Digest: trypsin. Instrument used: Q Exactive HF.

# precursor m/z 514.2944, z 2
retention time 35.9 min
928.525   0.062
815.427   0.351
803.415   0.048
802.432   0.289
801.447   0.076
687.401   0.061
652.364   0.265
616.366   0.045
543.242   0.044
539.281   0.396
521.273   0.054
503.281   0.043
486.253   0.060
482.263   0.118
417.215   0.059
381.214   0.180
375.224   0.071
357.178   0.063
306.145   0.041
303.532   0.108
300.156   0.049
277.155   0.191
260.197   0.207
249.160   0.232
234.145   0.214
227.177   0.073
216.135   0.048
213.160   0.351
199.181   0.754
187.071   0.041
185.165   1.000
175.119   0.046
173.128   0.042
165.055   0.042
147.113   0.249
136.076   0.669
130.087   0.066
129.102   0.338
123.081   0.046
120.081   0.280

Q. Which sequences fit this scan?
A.
  VLYLGTFSK, 99%

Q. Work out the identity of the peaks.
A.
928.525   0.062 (y_8)
815.427   0.351 (y_7)
803.415   0.048 (unassigned)
802.432   0.289 (unassigned)
801.447   0.076 (unassigned)
687.401   0.061 (unassigned)
652.364   0.265 (y_6)
616.366   0.045 (unassigned)
543.242   0.044 (unassigned)
539.281   0.396 (y_5)
521.273   0.054 (y_5-18)
503.281   0.043 (unassigned)
486.253   0.060 (unassigned)
482.263   0.118 (y_4)
417.215   0.059 (unassigned)
381.214   0.180 (y_3)
375.224   0.071 (unassigned)
357.178   0.063 (unassigned)
306.145   0.041 (int. GTF)
303.532   0.108 (unassigned)
300.156   0.049 (unassigned)
277.155   0.191 (int. LY)
260.197   0.207 (unassigned)
249.160   0.232 (int. LY-28)
234.145   0.214 (y_2)
227.177   0.073 (unassigned)
216.135   0.048 (y_2-18)
213.160   0.351 (b_2)
199.181   0.754 (unassigned)
187.071   0.041 (unassigned)
185.165   1.000 (a_2)
175.119   0.046 (unassigned)
173.128   0.042 (unassigned)
165.055   0.042 (unassigned)
147.113   0.249 (y_1)
136.076   0.669 (imm. Y)
130.087   0.066 (y_1-17)
129.102   0.338 (y_1-18)
123.081   0.046 (unassigned)
120.081   0.280 (imm. F)

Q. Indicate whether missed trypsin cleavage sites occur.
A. It has none.

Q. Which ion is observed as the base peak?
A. m/z 185.165 is labelled a_2, which refers to the first 2 residues (VL), charge 1+, minus CO.